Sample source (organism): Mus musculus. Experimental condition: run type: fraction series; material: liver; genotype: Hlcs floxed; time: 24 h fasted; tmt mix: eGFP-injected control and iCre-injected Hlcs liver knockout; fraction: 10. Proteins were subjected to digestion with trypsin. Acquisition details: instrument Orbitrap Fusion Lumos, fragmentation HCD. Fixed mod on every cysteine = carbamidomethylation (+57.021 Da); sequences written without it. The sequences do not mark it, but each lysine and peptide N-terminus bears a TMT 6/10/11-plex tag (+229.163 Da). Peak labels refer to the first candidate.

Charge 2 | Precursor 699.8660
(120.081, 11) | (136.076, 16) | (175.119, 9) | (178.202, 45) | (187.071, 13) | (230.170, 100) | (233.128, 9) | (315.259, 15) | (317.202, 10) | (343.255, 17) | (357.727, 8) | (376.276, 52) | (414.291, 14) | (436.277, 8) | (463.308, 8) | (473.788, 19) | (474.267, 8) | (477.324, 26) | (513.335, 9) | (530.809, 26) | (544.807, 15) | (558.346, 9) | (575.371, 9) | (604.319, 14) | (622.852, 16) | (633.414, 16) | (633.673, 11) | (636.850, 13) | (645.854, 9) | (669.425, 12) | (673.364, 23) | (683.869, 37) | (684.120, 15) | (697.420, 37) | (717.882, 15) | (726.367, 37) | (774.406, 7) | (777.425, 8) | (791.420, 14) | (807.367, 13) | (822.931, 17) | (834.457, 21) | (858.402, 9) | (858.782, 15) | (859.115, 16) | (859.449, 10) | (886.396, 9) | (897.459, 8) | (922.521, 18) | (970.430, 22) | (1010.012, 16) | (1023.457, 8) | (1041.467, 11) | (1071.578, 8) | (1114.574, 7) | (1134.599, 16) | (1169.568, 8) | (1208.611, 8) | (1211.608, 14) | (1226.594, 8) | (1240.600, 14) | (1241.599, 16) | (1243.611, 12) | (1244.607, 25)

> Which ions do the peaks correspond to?
120.081: immonium F
230.170: intact tag
317.202: b1
376.276: y1
436.277: a2
513.335: y2
673.364: y3
726.367: b4
858.402: a5
886.396: b5
1023.457: b6

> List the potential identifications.
1. SFFDCHK (95%)

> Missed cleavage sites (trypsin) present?
It has none.

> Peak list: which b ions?
b1, b4, b5 and b6.

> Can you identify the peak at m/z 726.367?
The identity of the m/z 726.367 peak is b4: the first 4 residues (SFFD), charge 1+.